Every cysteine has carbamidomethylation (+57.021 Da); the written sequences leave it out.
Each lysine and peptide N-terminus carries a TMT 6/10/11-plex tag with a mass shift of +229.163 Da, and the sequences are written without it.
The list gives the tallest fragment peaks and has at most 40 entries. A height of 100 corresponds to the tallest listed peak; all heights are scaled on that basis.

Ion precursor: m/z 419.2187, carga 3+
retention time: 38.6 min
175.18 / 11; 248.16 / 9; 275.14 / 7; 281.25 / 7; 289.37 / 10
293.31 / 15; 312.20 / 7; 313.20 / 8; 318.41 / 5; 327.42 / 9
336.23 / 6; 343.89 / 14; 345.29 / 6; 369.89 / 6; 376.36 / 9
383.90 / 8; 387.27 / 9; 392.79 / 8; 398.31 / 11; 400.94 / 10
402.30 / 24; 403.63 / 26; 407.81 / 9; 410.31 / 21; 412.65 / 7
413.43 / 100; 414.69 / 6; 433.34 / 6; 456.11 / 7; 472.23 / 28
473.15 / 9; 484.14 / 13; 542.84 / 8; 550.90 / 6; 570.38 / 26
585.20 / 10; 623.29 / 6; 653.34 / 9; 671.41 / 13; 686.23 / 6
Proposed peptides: {"DGPATLCHR": "confident, 99%"}
Molecular formula: C49[13C]4H87N16[15N]O16S; Theoretical neutral mass: 1254.6342 Da; Matched intensity: 57%; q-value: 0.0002; Taxon: Paratrimastix pyriformis; Neutral mass: 1254.634 Da; Residues the ladder does not order: P3-A4
Annotation: p-H2O³⁺ at 413.43; y3 at 472.23; b4 at 570.38; b2 at 402.30; y4²⁺ at 293.31; y5²⁺ at 343.89; b5 at 671.41; y1 at 175.18; y4 at 585.20; y3 isotope at 473.15; b5-H2O²⁺ at 327.42; b6-H2O²⁺ at 383.90; b6²⁺ at 392.79; y2 at 312.20; b1 at 345.29; b5²⁺ at 336.23

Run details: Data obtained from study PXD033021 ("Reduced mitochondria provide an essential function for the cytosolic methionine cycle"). Origin (species): Paratrimastix pyriformis. Differential centrifugation fractions (9 pellets plus cytosol); SP3 trypsin digestion; TMT10plex labelling; pooled and high-pH reversed-phase fractionated into 8 fractions; nanoLC on 50 cm EASY-Spray column, Orbitrap Fusion SPS-MS3. Conditions of this sample: material: cells; tmt channels: differential centrifugation subcellular fractions (LOPIT). Cleavage enzyme: trypsin. Spectra from Orbitrap Fusion, fragmentation method CID. MS2 resolution: low (0.5 m/z tolerance).